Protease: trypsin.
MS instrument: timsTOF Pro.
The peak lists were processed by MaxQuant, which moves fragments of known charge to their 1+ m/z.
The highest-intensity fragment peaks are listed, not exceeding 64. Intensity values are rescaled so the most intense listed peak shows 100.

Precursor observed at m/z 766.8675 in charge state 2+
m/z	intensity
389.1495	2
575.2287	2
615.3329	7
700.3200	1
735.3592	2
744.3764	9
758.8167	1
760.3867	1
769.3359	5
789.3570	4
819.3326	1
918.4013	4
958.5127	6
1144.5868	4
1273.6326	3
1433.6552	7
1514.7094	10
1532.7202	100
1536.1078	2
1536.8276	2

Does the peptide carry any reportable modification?
Yes. Modification(s): carbamidomethylation on C2 and hydroxyisobutyrylation on K5.

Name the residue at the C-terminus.
Residue: lysine (K).

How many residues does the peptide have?
The peptide has 11 residues.

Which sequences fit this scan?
{"VC[+57.0215]EWK[+86.0368]EPEELK": 0.90}

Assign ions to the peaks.
b(3) at 389.1495, b(4) at 575.2287, y(5) at 615.3329, y(6) at 744.3764, b(5) at 789.3570, b(6) at 918.4013, y(7) at 958.5127, y(8) at 1144.5868, y(9) at 1273.6326, y(10) at 1433.6552, p at 1532.7202

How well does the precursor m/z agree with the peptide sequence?
Theoretical m/z 766.8687; mass error -1.6 ppm.

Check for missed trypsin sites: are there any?
No site was missed.

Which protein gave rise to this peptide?
Cysteine sulfinic acid decarboxylase (Csad, Q9DBE0), residues 43 to 53.